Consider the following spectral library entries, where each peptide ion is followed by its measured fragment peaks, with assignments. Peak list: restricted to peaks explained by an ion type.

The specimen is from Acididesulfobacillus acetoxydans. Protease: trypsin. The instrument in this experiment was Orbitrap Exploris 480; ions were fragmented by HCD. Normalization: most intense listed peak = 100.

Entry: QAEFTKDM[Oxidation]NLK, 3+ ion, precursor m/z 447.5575
101.072=17 a(1)
102.055=37 Imm-E
120.081=74 Imm-F
129.103=100 y(1)-H2O
130.087=21 y(1)-NH3
147.114=35 y(1)
183.077=26 b(2)-NH3
231.114=15 int. FT-H2O
249.125=14 int. FT
382.705=13 y(6)++
433.232=38 y(7)++
441.554=34 prec-H2O+++
441.887=43 prec-NH3+++
457.280=11 y(4)-CH4SO
474.763=16 y(8)-CH4SO++
506.760=33 y(8)++
521.275=16 y(4)
539.285=12 y(9)-CH4SO++
541.245=13 b(9)++
562.282=40 y(9)-H2O++
571.292=17 y(9)++
572.305=28 y(5)-CH4SO
636.306=45 y(5)
764.396=16 y(6)
Probability: 99%

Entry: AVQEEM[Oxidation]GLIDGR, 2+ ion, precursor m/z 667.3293
101.071=74 Imm-Q
143.119=87 a(2)
171.113=35 b(2)
175.121=64 y(1)
232.142=69 y(2)
299.170=33 b(3)
347.168=51 y(3)
460.252=51 y(4)
573.266=72 y(10)-H2O++
630.362=63 y(6)
697.317=100 b(7)-CH4SO
777.387=33 y(7)
906.432=45 y(8)
971.477=38 y(9)-CH4SO
1035.479=48 y(9)
Probability: 99%